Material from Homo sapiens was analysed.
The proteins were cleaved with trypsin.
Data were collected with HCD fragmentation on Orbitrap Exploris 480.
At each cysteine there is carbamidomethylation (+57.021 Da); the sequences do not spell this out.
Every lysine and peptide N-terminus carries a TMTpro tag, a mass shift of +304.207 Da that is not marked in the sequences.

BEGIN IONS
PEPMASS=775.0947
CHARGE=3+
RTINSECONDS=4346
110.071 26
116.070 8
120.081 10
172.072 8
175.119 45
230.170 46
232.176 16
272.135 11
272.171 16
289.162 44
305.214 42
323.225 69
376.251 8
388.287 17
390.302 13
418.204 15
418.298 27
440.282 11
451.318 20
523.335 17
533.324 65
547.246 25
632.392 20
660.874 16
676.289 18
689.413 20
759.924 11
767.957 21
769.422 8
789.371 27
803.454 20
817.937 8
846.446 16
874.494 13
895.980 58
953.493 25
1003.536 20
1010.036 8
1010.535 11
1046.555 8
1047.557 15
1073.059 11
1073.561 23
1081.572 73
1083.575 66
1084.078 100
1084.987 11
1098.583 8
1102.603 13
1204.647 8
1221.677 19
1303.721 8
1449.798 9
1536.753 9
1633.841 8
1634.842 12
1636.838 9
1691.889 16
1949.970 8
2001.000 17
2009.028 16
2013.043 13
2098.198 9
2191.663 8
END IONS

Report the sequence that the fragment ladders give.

In neutral form, the 3+ precursor at m/z 775.0947 has a mass of 2322.262 Da.

y-ion ladder, read starting at the C-terminus, from H2O plus a proton (19.018):
y1 175.119: +156.101 = R
y2 289.162: +114.043 = N
y3 418.204: +129.042 = E
y4 547.246: +129.042 = E
y5 676.289: +129.043 = E
y6 789.371: +113.082 = L/I
y7 1221.677: +432.306 = K(+304.21)
y 1691.889: +470.212 = a stretch that the mass alone does not identify
From: last y ion; to: whole peptide (MH+); difference: 631.38 = a stretch that the mass alone does not identify

b series from the N-terminal end, starting value H+ (1.007):
b1 418.298: +417.291 = L/I with the terminal +304.21
b2 533.324: +115.026 = D
b3 632.392: +99.068 = V
b4 689.413: +57.021 = G
b5 803.454: +114.041 = N
b6 874.494: +71.040 = A
b7 1003.536: +129.042 = E
b8 1102.603: +99.067 = V

This spectrum was matched to LDVGNAEVKLEEENR, which has a computed mass of 2322.268 Da. The mass differences alone cannot distinguish L from I.

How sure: near certain, 99%
Identified fragments:
533.324: b(2)
895.980: y(13)++
175.119: y(1)
289.162: y(2)
305.214: whole tag
789.371: y(6)
418.298: b(1)
547.246: y(4)
953.493: y(14)++
767.957: b(9)++
803.454: b(5)
689.413: b(4)
632.392: b(3)
1003.536: b(7)
1221.677: y(7)
676.289: y(5)
1691.889: y(12)
846.446: y(12)++
660.874: y(8)++
418.204: y(3)
390.302: a(1)
1102.603: b(8)
874.494: b(6)
272.135: y(2)-NH3
817.937: y(11)++
172.072: int GN
1204.647: y(7)-NH3
769.422: prec-NH3+++
1303.721: y(8)-NH3